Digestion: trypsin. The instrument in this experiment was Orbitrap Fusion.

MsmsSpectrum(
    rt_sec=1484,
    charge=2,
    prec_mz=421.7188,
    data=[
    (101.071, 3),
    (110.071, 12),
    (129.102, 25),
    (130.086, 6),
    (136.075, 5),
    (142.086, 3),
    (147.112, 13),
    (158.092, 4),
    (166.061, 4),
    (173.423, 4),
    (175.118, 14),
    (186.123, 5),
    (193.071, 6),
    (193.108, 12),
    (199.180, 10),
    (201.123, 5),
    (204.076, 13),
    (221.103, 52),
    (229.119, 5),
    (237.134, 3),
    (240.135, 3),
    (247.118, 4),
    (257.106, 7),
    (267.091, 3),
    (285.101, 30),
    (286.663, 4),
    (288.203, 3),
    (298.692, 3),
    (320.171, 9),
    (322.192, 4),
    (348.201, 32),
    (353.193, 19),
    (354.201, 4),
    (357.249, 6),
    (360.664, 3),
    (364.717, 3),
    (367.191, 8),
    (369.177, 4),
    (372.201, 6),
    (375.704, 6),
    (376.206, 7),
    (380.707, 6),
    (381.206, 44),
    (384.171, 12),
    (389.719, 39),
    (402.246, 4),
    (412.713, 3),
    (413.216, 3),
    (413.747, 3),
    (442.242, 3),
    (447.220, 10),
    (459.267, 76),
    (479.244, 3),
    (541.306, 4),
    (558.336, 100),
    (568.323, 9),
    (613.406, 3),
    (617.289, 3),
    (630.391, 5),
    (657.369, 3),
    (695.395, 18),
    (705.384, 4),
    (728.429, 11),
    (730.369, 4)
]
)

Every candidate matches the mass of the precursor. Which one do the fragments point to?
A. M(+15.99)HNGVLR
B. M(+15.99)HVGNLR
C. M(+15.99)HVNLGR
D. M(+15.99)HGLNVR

Choice B (M(+15.99)HVGNLR). The b and y ion matches total 6 for A, 10 for B, 7 for C and 5 for D.

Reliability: very strong, 99%
Matched peaks: 175.118 (y1) | 288.203 (y2) | 402.246 (y3) | 459.267 (y4) | 558.336 (y5) | 695.395 (y6) | 348.201 (y6^2) | 285.101 (b2) | 384.171 (b3) | 221.103 (b4^2) | 158.092 (y1-NH3) | 442.242 (y4-NH3) | 541.306 (y5-NH3) | 267.091 (b2-H2O) | 320.171 (b3-CH4SO) | 257.106 (a2) | 389.719 (prec-CH4SO^2) | 412.713 (prec-H2O^2) | 237.134 (int HV) | 110.071 (imm(H))